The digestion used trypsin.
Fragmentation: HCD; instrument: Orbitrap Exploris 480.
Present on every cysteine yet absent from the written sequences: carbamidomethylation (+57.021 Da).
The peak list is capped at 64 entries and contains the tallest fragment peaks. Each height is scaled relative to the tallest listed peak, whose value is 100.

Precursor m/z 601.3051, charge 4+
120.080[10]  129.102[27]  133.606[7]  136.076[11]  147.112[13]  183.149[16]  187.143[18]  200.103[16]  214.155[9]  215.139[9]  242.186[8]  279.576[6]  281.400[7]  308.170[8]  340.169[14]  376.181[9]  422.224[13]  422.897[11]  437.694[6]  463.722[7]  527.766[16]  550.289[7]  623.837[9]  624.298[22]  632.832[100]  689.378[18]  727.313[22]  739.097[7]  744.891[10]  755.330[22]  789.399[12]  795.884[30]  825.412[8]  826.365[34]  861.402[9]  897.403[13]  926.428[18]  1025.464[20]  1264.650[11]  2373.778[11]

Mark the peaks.
632.832: y11^2
826.365: b9
129.102: y1-18
755.330: b8
1025.464: b11
926.428: y8
689.378: y12^2
200.103: internal AQ
527.766: y9^2
897.403: b10
147.112: y1
422.224: y11^3
1264.650: y11
744.891: y13-17^2
376.181: y3
242.186: internal IK
308.170: b3
463.722: y8^2

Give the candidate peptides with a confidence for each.
GIHAMGGMAAQIPIKHDQVANDK (99%)

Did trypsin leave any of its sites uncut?
1 (after K15).

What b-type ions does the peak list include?
b3, b8, b9, b10 and b11.

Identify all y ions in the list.
y1, y3, y8, y9, y11 and y12.

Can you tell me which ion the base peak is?
The annotation at m/z 632.832 is y11^2, which stands for the last 11 residues (PIKHDQVANDK), charge 2+.